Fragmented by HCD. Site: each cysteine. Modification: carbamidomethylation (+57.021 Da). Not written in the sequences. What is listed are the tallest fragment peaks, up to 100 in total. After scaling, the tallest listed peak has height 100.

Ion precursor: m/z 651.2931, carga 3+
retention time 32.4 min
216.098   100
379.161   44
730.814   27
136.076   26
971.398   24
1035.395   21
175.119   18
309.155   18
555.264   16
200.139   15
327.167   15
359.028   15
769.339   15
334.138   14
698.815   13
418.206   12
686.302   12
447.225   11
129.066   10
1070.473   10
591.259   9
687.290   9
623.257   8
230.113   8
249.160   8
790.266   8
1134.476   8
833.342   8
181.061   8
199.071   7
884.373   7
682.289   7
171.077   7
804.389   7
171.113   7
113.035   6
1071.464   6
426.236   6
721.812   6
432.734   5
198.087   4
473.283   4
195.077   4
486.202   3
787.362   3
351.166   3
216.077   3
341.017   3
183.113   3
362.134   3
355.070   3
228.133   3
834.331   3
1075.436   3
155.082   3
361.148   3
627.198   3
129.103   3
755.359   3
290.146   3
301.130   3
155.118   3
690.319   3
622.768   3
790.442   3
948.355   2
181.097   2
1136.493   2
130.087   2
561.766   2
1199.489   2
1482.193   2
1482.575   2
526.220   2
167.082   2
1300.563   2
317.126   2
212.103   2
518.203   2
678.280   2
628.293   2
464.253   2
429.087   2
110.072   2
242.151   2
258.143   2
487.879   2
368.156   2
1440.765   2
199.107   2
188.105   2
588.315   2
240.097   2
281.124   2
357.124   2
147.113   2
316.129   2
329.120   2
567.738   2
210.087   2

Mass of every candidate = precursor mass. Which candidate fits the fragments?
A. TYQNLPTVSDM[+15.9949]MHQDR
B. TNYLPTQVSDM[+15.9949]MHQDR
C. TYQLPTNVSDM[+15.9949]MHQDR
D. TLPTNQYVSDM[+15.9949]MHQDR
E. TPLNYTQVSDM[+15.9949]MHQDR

The answer is B. Number of matched b and y ions: 11 for A, 16 for B, 11 for C, 11 for D and 14 for E.

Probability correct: 95%
Peak assignments: b2 216.098, b3 379.161, y12++ 730.814, immonium Y 136.076, y8-CH4SO 971.398, y8 1035.395, y1 175.119, internal-PTQ-H2O 309.155, y4 555.264, internal-QV-CO 200.139, internal-PTQ 327.167, y6-CH4SO 769.339, y12-CH4SO++ 698.815, y3 418.206, y5 686.302, y9-CH4SO 1070.473, y10-NH3++ 623.257, internal-TQ 230.113, y9 1134.476, y6 833.342, b2-NH3 199.071, y7-CH4SO 884.373, y11++ 682.289, internal-PT-CO 171.113, internal-PTQV 426.236, y12-H2O++ 721.812, b2-H2O 198.087, y8-CH4SO++ 486.202, y13++ 787.362, a3 351.166, b3-NH3 362.134, internal-QV 228.133, b3-H2O 361.148, y13-CH4SO++ 755.359, y2 290.146, y10-H2O++ 622.768, y7 948.355, internal-PT-H2O 181.097, internal-TQ-H2O 212.103, y8++ 518.203, internal-PTQVSD 628.293, immonium H 110.072, internal-PT 199.107, a2 188.105, y9++ 567.738